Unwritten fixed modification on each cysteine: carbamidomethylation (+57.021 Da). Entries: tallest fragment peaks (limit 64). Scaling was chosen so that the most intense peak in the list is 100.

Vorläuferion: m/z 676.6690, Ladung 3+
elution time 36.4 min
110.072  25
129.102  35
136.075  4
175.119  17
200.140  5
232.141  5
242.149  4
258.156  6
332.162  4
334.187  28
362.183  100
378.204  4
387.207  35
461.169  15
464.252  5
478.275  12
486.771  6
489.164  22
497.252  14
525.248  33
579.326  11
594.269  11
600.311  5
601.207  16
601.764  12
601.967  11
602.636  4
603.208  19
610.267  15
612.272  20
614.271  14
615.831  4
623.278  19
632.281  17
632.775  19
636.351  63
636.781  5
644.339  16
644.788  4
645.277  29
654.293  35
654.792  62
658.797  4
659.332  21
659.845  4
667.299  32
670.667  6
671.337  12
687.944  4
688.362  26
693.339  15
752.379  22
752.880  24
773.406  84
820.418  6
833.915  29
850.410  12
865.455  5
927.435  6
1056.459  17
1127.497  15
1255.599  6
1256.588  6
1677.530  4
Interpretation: (pyro)-QLHYSVSEEAKHGTFVGR (99%)
Calculated mass: 2026.9861 Da
Bonds covered: 14 of 17
Precursor neutral mass: 2026.985 Da
Order not fixed by the main ion series: Q1-L2, S7-E8, F15-V16
Assignments: {"H immonium": 110.072, "Y immonium": 136.075, "y1": 175.119, "internal AK": 200.140, "y2": 232.141, "a3": 334.187, "b3": 362.183, "y7-H2O++": 378.204, "y7++": 387.207, "y4": 478.275, "y9++": 486.771, "a4": 497.252, "b4": 525.248, "y5": 579.326, "b5-H2O": 594.269, "y16+++": 601.967, "b5": 612.272, "y6": 636.351, "y12++": 659.332, "p-H2O+++": 670.667, "b6-H2O": 693.339, "y14++": 752.379, "y14++ M+1": 752.880, "y7": 773.406, "y15++": 833.915, "b8": 927.435, "b9": 1056.459, "b10": 1127.497, "b11": 1255.599}

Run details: The sample was obtained from Homo sapiens. Fragmentation method: HCD.